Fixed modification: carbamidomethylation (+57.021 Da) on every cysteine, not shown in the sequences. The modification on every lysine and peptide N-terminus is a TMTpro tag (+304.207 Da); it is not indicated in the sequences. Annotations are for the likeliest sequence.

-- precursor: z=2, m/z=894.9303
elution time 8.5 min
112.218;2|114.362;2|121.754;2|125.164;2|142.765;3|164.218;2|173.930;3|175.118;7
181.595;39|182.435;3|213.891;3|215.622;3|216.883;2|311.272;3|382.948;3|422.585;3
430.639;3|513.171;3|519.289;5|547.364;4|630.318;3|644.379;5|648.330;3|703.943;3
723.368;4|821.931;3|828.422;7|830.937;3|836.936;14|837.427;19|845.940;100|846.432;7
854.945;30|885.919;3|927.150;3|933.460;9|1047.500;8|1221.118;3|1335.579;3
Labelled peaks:
- 175.118: y1
- 519.289: y5
- 648.330: y6
- 933.460: y9
- 1047.500: y10
- 630.318: y6-H2O
- 644.379: b3-H3PO4
- 723.368: b11-H3PO4^2+
- 547.364: a2
- 845.940: p-H3PO4^2+
- 885.919: p-H2O^2+
Peptide call: RNS(+79.97)NPSTESVSAR
Confidence: secure, 98%
PTMs: phosphorylation on S3
Elemental formula: C62[13C]7H119N22[15N]2O29P
Theoretical neutral mass: 1787.8488 Da
Mass error: -1.5 ppm
Species: Mus musculus
Measured neutral mass: 1787.846 Da
Residues whose order the peaks leave open: R1-S3, P5-T7, S9-A12

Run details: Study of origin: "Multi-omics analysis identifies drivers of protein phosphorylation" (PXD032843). Biological source: Mus musculus. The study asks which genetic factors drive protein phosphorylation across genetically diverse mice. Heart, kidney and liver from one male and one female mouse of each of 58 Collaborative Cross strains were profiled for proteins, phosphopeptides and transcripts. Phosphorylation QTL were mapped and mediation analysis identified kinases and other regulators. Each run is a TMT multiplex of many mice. The sample: strain: Collaborative Cross strains (mixed in multiplex); material: heart; treatment: fasted 6 hours; extract: Fe-NTA phosphopeptide enrichment; multiplexed samples: male and female mice of 58 Collaborative Cross strains plus pooled reference. The digestion used trypsin. The fragmentation method was HCD.